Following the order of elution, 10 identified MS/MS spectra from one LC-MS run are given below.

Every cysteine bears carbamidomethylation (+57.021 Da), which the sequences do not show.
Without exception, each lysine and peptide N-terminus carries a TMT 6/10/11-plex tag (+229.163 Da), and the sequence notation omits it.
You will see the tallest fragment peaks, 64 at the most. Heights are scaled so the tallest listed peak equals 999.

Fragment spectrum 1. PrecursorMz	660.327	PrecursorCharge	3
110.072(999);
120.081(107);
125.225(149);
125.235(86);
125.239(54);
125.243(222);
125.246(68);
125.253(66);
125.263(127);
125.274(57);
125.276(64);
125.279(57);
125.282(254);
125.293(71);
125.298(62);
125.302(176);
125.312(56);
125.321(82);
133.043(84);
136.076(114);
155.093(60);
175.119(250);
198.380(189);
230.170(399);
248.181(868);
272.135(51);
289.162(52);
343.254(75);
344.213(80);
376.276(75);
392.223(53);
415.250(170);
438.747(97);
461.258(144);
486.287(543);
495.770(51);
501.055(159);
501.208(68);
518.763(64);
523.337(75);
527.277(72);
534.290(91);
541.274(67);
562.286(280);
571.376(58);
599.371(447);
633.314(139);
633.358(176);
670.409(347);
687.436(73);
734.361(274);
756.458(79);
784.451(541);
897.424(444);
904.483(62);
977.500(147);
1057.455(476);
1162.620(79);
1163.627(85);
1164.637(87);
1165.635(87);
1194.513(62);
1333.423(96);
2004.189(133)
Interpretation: NAAIANHCYTCAINR with an M+1 precursor, probability 0.99
Intensity explained: 54%
Bonds covered: 12 of 14
Protein: Ureidopropionase, beta (UPB1, A0A8C5D7B5)
Peak annotations: y1 175.119, y2 289.162, y5 633.314, y6 734.361, y7 897.424, y8 1057.455, y9 1194.513, b1 344.213, b2 415.250, b3 486.287, b4 599.371, b5 670.409, b6 784.451, b7²⁺ 461.258, b8²⁺ 541.274, y2-NH3 272.135, b7-NH3 904.483, a4 571.376, a6 756.458, H immonium 110.072, C(cam) immonium 133.043, Y immonium 136.076, cleaved tag 230.170

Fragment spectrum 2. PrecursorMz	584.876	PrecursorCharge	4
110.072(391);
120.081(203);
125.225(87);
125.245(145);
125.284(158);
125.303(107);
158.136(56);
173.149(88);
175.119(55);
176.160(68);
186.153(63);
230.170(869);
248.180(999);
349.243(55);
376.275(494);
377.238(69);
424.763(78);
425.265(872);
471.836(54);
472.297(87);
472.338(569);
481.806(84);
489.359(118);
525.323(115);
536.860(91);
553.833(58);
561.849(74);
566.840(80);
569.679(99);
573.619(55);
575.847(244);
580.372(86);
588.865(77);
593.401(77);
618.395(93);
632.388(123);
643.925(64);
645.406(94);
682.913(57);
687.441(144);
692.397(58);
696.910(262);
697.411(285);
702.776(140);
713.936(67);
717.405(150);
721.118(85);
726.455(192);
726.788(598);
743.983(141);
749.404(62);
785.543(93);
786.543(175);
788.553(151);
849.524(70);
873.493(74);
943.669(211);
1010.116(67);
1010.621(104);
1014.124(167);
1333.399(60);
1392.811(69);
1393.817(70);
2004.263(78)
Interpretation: FKDISTLEPLKK with an M+1 precursor, probability 0.98
Intensity explained: 49%
Bonds covered: 8 of 11
Protein: Acidic leucine-rich nuclear phosphoprotein 32 family member (LOC115529167, A0A8C4Z0E3)
Peak annotations: y1 376.275, y4 943.669, y4²⁺ 472.338, y5²⁺ 536.860, y6²⁺ 593.401, y7²⁺ 643.925, y8²⁺ 687.441, y9²⁺ 743.983, b1 377.238, b3 849.524, b3²⁺ 425.265, b4²⁺ 481.806, b5²⁺ 525.323, b6²⁺ 575.847, b7²⁺ 632.388, b8 1392.811, b8²⁺ 696.910, b6-H2O²⁺ 566.840, a1 349.243, precursor-NH3⁴⁺ 580.372, F immonium 120.081, cleaved tag 230.170, b8²⁺ 13C 697.411, b8 13C 1393.817

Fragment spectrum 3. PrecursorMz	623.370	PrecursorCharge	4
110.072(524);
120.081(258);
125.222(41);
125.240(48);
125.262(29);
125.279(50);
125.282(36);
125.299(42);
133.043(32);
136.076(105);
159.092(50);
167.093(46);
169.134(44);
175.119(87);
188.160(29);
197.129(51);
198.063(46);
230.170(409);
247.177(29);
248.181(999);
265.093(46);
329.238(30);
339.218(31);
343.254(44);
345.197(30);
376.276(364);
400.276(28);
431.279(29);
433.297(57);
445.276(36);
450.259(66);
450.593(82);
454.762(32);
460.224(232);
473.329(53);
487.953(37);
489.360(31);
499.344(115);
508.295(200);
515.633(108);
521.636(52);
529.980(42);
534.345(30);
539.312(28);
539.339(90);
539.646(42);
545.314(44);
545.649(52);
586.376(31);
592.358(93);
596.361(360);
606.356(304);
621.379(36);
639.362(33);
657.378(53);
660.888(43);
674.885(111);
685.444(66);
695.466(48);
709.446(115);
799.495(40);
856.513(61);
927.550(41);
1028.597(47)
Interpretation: DDPTKPVHLTAFLGYK with an M+1 precursor, probability 0.90
Intensity explained: 57%
Bonds covered: 12 of 15
Protein: Large ribosomal subunit protein uL3 (rpl3, A0A8C5CP99)
Peak annotations: y1 376.276, y2 539.339, y3 596.361, y4 709.446, y5 856.513, y6 927.550, y7 1028.597, b1 345.197, b2 460.224, b5²⁺ 508.295, b7²⁺ 606.356, b8²⁺ 674.885, b8³⁺ 450.259, b9³⁺ 487.953, b10³⁺ 521.636, b11³⁺ 545.314, internal PV-CO 169.134, internal PV 197.129, H immonium 110.072, F immonium 120.081, Y immonium 136.076, cleaved tag 230.170, b8³⁺ 13C 450.593, b11³⁺ 13C 545.649

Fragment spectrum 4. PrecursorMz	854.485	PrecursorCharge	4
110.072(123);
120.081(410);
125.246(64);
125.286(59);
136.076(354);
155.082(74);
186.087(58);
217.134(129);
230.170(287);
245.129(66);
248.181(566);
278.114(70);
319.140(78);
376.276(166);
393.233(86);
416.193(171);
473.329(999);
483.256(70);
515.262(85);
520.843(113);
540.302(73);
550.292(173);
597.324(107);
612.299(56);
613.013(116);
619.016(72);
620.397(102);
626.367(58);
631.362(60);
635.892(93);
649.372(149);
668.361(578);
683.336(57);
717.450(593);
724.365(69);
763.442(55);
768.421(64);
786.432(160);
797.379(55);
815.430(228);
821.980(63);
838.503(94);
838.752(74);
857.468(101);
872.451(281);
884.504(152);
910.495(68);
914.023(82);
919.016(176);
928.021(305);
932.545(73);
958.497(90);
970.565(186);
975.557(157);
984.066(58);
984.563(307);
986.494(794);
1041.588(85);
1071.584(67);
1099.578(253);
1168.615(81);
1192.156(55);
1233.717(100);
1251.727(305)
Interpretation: GLSHTGGTLDKLESIPGFNVSQPFPK with an M+1 precursor, probability 0.90
Intensity explained: 41%
Bonds covered: 11 of 25
Protein: Thymidine phosphorylase (LOC115542463, A0A8C4ZII5)
Peak annotations: y1 376.276, y2 473.329, y3 620.397, y4 717.450, y6 932.545, b10 1168.615, b11²⁺ 763.442, b13²⁺ 884.504, b14²⁺ 928.021, b14³⁺ 619.016, b15²⁺ 984.563, b19²⁺ 1192.156, b14-H2O²⁺ 919.016, b15-H2O²⁺ 975.557, internal GFN 319.140, internal PGFN 416.193, internal PGFNV 515.262, H immonium 110.072, F immonium 120.081, cleaved tag 230.170

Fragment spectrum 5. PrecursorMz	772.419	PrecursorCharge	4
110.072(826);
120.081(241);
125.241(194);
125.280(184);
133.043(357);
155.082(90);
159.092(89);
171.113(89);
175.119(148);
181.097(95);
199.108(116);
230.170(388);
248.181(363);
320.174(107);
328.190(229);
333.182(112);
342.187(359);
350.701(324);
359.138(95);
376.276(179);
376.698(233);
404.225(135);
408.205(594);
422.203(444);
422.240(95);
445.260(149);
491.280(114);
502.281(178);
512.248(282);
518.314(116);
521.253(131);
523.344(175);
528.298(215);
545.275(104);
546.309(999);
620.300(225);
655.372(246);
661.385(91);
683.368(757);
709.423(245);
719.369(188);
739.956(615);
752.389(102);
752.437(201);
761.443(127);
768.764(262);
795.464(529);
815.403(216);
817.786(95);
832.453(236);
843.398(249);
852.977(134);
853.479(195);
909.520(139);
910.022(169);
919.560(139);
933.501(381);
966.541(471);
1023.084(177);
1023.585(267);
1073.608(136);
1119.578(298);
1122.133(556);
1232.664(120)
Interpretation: NTTHCPTINLDKLWTLVSEQTR with an M+1 precursor, probability 0.99
Intensity explained: 67%
Bonds covered: 18 of 21
Protein: Large ribosomal subunit protein uL15 (rpl27a, A0A8C4Z3G5)
Peak annotations: y1 175.119, y3 404.225, y5 620.300, y6 719.369, y7 832.453, y8 933.501, y9 1119.578, y10 1232.664, y11²⁺ 795.464, y12²⁺ 852.977, y13²⁺ 909.520, y14²⁺ 966.541, y15²⁺ 1023.084, y16²⁺ 1073.608, y17²⁺ 1122.133, b2 445.260, b3 546.309, b4 683.368, b4²⁺ 342.187, b5 843.398, b5²⁺ 422.203, b7²⁺ 521.253, b3-H2O 528.298, b4-H2O²⁺ 333.182, b7-H2O²⁺ 512.248, a3 518.314, a4 655.372, a5 815.403, internal PT-CO 171.113, internal PT-H2O 181.097, internal PT 199.108, internal CPT 359.138, H immonium 110.072, C(cam) immonium 133.043, W immonium 159.092, cleaved tag 230.170, y12²⁺ 13C 853.479, y13²⁺ 13C 910.022, y15²⁺ 13C 1023.585

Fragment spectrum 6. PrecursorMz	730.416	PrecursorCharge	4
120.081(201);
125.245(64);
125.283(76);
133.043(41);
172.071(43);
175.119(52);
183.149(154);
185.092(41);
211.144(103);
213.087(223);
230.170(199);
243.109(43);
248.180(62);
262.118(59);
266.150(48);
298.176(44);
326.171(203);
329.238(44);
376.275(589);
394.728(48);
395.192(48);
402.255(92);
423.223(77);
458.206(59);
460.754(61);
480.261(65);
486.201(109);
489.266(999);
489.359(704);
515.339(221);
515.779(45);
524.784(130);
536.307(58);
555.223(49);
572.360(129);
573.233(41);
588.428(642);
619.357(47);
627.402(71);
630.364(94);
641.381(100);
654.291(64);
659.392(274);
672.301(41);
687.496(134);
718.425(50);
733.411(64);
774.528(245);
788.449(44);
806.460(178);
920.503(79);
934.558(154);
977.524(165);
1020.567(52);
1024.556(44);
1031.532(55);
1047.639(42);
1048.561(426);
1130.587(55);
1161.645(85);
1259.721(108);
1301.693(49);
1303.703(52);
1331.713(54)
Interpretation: TAIGSFNGALSTVPLPDLCSVVIK with an M+1 precursor, probability 0.99
Intensity explained: 73%
Bonds covered: 17 of 23
Protein: Acetyl-CoA acetyltransferase 2 (ACAT2, A0A8C4YWN2)
Peak annotations: y1 376.275, y2 489.359, y3 588.428, y4 687.496, y5 774.528, y6 934.558, y7 1047.639, y9 1259.721, y9²⁺ 630.364, b2 402.255, b3 515.339, b4 572.360, b5 659.392, b6 806.460, b7 920.503, b8 977.524, b9 1048.561, b10 1161.645, b5-H2O 641.381, b6-H2O 788.449, b9-NH3 1031.532, b12-H2O 1331.713, a9 1020.567, internal NG 172.071, internal PL-CO 183.149, internal PD-CO 185.092, internal PL 211.144, internal PD 213.087, internal NGA 243.109, internal FN 262.118, internal TVP 298.176, internal LPD 326.171, internal PLPD 423.223, internal PDLC 486.201, internal PLPDL 536.307, internal PDLCS 573.233, internal PDLCSV 672.301, F immonium 120.081, C(cam) immonium 133.043, cleaved tag 230.170

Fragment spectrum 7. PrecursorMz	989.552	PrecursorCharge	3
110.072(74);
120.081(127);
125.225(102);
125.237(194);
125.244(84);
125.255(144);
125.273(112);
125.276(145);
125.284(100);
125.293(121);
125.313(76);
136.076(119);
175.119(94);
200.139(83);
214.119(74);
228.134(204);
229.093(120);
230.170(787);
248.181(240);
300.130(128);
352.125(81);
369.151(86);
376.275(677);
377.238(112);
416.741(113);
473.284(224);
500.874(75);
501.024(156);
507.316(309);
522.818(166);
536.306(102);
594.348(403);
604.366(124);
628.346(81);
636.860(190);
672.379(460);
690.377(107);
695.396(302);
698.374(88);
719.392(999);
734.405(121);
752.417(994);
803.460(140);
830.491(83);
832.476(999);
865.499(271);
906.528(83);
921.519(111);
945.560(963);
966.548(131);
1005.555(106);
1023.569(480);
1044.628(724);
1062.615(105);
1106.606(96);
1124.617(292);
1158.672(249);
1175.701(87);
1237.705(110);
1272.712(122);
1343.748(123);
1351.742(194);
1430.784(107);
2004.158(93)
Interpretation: FGGIDILVNNASAINLTGTLGTSMK with an M+1 precursor, probability 0.99
Intensity explained: 71%
Bonds covered: 21 of 24
Protein: Hydroxysteroid dehydrogenase-like protein 2 (hsdl2, A0A8C4ZB40)
Peak annotations: y1 376.275, y2 507.316, y3 594.348, y4 695.396, y5 752.417, y6 865.499, y7 966.548, y8 1023.569, y9 1124.617, y10 1237.705, y11 1351.742, b1 377.238, b4 604.366, b5 719.392, b6 832.476, b7 945.560, b8 1044.628, b9 1158.672, b10 1272.712, b11 1343.748, b12 1430.784, y5-H2O 734.405, y8-H2O 1005.555, y9-H2O 1106.606, internal IN-CO 200.139, internal VN 214.119, internal IN 228.134, internal NN 229.093, internal NNA 300.130, F immonium 120.081, cleaved tag 230.170

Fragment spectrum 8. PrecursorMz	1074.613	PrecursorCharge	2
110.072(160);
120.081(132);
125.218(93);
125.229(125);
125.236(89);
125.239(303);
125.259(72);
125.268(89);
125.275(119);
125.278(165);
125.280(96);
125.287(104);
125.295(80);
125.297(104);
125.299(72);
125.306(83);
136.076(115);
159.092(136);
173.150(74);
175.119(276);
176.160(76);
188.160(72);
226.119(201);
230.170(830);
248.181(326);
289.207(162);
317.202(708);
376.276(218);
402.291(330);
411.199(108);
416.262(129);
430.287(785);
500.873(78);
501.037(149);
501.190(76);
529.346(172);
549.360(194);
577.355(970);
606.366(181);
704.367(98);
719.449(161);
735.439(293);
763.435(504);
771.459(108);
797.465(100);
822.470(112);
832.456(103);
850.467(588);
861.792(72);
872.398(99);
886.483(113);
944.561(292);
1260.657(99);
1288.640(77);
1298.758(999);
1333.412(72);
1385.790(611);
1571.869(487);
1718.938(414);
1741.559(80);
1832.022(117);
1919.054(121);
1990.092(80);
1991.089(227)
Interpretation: SIFWSPQGQFLVLAGLR, probability 0.99
Intensity explained: 66%
Bonds covered: 9 of 16
Protein: Eukaryotic translation initiation factor 3 subunit B (EIF3B, A0A8C5FQ08)
Peak annotations: y1 175.119, y4 416.262, y5 529.346, y12 1298.758, y13 1385.790, y14 1571.869, y15 1718.938, y16 1832.022, b1 317.202, b2 430.287, b3 577.355, b4 763.435, b5 850.467, b9 1260.657, b5-H2O 832.456, a1 289.207, a2 402.291, a3 549.360, a4 735.439, a5 822.470, internal PQ 226.119, internal PQGQ 411.199, F immonium 120.081, W immonium 159.092, cleaved tag 230.170

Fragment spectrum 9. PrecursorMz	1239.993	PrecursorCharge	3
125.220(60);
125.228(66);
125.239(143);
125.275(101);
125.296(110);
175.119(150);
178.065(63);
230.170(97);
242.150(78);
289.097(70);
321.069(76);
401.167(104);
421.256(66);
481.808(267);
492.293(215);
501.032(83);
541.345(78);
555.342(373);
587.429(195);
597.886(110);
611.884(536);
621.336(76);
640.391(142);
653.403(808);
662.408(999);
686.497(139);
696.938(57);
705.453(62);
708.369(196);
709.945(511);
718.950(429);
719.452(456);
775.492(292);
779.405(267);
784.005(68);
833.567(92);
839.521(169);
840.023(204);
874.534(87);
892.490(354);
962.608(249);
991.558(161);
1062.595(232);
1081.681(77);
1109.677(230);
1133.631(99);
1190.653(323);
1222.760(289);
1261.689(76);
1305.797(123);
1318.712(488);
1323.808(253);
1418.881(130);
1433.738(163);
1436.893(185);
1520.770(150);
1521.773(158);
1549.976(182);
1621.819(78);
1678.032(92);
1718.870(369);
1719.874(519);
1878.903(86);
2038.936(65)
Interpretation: KVFEFLTLLQCCPTSDGAGAAVLASEAFVR with an M+2 precursor, probability 0.99
Intensity explained: 91%
Bonds covered: 28 of 29
Protein: Sterol carrier protein 2 (scp2a, A0A8C5AW63)
Peak annotations: y1 175.119, y3 421.256, y4 492.293, y5 621.336, y6 708.369, y7 779.405, y8 892.490, y9 991.558, y10 1062.595, y11 1133.631, y12 1190.653, y13 1261.689, y14 1318.712, y15 1433.738, y16 1520.770, y17 1621.819, y18 1718.870, y19 1878.903, y20 2038.936, b1 587.429, b2 686.497, b3 833.567, b4 962.608, b4²⁺ 481.808, b5 1109.677, b5²⁺ 555.342, b6 1222.760, b6²⁺ 611.884, b7 1323.808, b7²⁺ 662.408, b8 1436.893, b8²⁺ 718.950, b9 1549.976, b9²⁺ 775.492, b10 1678.032, b10²⁺ 839.521, b7-H2O 1305.797, b7-H2O²⁺ 653.403, b8-H2O 1418.881, b8-H2O²⁺ 709.945, a5 1081.681, internal LQ 242.150, internal QC 289.097, internal CC 321.069, internal PTSD 401.167, cleaved tag 230.170, b8²⁺ 13C 719.452, b10²⁺ 13C 840.023, y16 13C 1521.773, y18 13C 1719.874

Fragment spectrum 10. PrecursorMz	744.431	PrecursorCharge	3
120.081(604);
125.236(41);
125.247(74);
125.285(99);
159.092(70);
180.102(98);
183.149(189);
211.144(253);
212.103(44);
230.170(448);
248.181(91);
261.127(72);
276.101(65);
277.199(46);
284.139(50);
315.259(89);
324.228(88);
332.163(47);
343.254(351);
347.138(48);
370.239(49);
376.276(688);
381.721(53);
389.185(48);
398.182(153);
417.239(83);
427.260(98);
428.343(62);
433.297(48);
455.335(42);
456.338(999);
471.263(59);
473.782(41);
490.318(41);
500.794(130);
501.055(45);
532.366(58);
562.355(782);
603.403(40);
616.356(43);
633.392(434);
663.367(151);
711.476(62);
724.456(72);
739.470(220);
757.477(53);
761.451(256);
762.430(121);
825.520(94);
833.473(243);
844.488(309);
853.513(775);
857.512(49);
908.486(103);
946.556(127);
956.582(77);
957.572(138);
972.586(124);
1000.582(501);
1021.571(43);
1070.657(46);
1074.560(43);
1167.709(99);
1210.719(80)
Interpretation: IIPWNFPLLM[+15.9949]QAWK, probability 0.99
Intensity explained: 79%
Bonds covered: 11 of 13
Protein: Aldehyde dehydrogenase, mitochondrial-like (LOC115554282, A0A8C5AY54)
Peak annotations: y1 376.276, y2 562.355, y3 633.392, y4 761.451, y5 908.486, y6 1021.571, y8²⁺ 616.356, b1 343.254, b2 456.338, b4 739.470, b5 853.513, b6 1000.582, b8 1210.719, y5-CH4SO 844.488, y6-CH4SO 957.572, y7-CH4SO 1070.657, y8-CH4SO 1167.709, a1 315.259, a2 428.343, a4 711.476, a5 825.520, a6 972.586, internal IP-CO 183.149, internal IP 211.144, internal LM[+15.9949] 261.127, internal M[+15.9949]Q 276.101, internal PW 284.139, internal PLL 324.228, internal M[+15.9949]QA 347.138, internal LM[+15.9949]Q 389.185, internal PWN 398.182, internal PLLM[+15.9949] 471.263, F immonium 120.081, W immonium 159.092, cleaved tag 230.170

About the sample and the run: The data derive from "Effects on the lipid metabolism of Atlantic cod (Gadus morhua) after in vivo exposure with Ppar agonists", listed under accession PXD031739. Organism(s): Gadus morhua. Juvenile male Atlantic cod were injected with the Ppar agonists WY-14,643 or GW501516 at low and high dose, or with solvent control. Liver proteomics with TMT 10-plex labelling was used to study effects on lipid metabolism. The peptides result from digestion with trypsin. The measurements used Q Exactive as the mass spectrometer and HCD for fragmentation.